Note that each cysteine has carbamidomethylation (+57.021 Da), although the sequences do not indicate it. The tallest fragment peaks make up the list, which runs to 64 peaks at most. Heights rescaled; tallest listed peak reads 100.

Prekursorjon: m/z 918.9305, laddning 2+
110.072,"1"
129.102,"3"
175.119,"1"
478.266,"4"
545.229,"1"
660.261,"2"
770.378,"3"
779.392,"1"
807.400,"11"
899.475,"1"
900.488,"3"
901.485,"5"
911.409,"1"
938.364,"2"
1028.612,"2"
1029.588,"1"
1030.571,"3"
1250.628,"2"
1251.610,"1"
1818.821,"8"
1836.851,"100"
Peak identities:
ion	m/z
y(7)	938.364
b(5)	545.229
b(8)	899.475
y(1)-H2O	129.102
prec	1836.851
Best hit: KGEDDKLILCDECNK
Estimated probability: 60%

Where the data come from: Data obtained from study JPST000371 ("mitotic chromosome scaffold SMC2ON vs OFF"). In terms of species, the sample is from Gallus gallus. Sample details: material: mitotic chromosome scaffold; silac mix: SMC2 on versus SMC2 off. Protease used: trypsin. Instrument | LTQ Orbitrap Velos.